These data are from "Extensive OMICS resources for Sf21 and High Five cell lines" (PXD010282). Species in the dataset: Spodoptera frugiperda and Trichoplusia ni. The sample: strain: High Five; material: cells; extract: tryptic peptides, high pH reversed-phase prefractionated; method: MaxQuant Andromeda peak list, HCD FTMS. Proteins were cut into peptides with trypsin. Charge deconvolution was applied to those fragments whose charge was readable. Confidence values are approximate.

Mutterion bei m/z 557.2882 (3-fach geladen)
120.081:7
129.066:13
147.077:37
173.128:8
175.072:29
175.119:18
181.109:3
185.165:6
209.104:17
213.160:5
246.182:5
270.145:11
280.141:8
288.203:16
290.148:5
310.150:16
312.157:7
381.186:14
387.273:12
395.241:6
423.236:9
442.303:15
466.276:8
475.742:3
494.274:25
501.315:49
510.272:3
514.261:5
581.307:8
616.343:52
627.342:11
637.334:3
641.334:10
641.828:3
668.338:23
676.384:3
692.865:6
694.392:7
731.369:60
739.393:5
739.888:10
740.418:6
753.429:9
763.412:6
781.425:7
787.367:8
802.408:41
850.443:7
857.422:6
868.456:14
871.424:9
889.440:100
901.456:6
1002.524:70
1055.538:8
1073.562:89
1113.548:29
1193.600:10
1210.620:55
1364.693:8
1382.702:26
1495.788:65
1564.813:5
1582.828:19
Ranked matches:
  SSLTAHALSADDNVLR | 99%
Molecular formula: C69H116N22O26
Calculated mass: 1668.8431 Da
Error: -0.2 ppm
Explained intensity: 82%
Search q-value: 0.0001
Protein: Angiotensin-converting enzyme-like isoform X1 (LOC113496652, A0A7E5VTQ7)
Protein's organism: Trichoplusia ni
Stretches of unproven order: none
Assigned peaks:
- 175.12: y1
- 288.20: y2
- 387.27: y3
- 501.32: y4
- 616.34: y5
- 731.37: y6
- 802.41: y7
- 889.44: y8
- 1002.52: y9
- 1073.56: y10
- 1210.62: y11
- 641.33: y12 2+
- 1382.70: y13
- 1495.79: y14
- 1582.83: y15
- 175.07: b2
- 668.34: b7
- 781.43: b8
- 868.46: b9
- 871.42: y8-H2O
- 1193.60: y11-NH3
- 1364.69: y13-H2O
- 739.39: y14-H2O 2+
- 739.89: y14-NH3 2+
- 1564.81: y15-H2O
- 270.15: b3-H2O
- 290.15: b6-H2O 2+
- 763.41: b8-H2O
- 850.44: b9-H2O
- 147.08: a2
- 753.43: a8
- 181.11: int AH-CO
- 185.17: int VL-CO
- 209.10: int AH
- 213.16: int VL
- 280.14: int AHA
- 310.15: int TAH
- 381.19: int TAHA
- 423.24: int LTAH